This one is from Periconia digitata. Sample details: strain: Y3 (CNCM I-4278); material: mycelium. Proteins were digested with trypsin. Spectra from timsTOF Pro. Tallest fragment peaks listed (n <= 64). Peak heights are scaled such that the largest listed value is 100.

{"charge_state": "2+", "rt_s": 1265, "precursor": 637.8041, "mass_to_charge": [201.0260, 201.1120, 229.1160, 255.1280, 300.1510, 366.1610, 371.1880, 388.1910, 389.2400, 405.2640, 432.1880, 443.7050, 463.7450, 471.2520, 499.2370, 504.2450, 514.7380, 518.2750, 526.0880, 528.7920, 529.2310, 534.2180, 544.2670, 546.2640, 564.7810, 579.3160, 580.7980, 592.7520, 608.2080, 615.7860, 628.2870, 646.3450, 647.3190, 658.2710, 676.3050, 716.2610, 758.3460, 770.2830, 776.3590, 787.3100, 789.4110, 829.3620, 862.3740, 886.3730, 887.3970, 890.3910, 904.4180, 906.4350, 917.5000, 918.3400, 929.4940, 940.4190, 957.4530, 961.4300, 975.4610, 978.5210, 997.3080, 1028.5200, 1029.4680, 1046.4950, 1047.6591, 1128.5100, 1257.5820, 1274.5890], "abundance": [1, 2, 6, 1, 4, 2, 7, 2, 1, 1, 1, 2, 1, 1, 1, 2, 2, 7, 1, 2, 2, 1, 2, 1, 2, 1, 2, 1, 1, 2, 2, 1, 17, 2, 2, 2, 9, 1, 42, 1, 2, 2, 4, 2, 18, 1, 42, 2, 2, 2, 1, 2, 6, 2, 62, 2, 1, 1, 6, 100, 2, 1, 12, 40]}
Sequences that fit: {"DIAAQEEEELK": "secure, 99%"}
Modified residues: none; Precursor error: -7.9 ppm; Explained intensity: 74%; Cleavages seen: 8 of 10; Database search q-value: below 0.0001; Protein match: Glycosyltransferase family 28 N-terminal domain-containing protein (PDIGIT_LOCUS12945, A0A9W4UP68); Observed mass: 1273.594 Da; Order not shown by the fragments: D1-I2, E9-L10
Peak assignments:
389.2400,y3
518.2750,y4
647.3190,y5
776.3590,y6
904.4180,y7
975.4610,y8
1046.4950,y9
229.1160,b2
300.1510,b3
371.1880,b4
499.2370,b5
628.2870,b6
886.3730,b8
1128.5100,b10
758.3460,y6-18
887.3970,y7-17
443.7050,y7-18^2
957.4530,y8-18
1029.4680,y9-17
514.7380,y9-18^2
471.2520,a5